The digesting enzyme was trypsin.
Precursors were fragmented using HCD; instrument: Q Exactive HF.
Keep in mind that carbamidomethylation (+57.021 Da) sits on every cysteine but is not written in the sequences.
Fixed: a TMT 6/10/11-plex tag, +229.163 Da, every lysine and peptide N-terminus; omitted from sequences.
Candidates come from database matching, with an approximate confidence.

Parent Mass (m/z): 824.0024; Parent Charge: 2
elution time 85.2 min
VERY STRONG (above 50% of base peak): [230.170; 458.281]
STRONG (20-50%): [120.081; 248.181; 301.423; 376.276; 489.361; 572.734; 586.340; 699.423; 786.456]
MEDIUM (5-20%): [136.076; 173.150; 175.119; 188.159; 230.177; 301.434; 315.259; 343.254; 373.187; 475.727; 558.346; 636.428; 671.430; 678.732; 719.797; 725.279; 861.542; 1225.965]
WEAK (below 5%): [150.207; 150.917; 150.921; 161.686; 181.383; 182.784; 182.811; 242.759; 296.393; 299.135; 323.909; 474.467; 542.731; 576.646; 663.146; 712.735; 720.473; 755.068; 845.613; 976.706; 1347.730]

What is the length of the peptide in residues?
The peptide has 10 residues.

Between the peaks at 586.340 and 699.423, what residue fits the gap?
Spacing 113.083 -> leucine or isoleucine (L/I), residue mass 113.084.

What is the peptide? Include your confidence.
* LDQISPQFIK	99%

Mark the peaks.
F immonium 120.081
whole tag 230.170
a_1 315.259
b_1 343.254
internal PQF 373.187
y_1 376.276
b_2 458.281
y_2 489.361
a_3 558.346
b_3 586.340
y_3 636.428
a_4 671.430
b_4 699.423
b_5 786.456
y_5 861.542

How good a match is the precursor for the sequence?
The calculated m/z comes out at 823.9977, for an error of +5.7 ppm.

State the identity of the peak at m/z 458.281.
The m/z 458.281 peak is b_2, meaning the first 2 residues (LD), charge 1+.

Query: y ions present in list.
y1, y2, y3 and y5.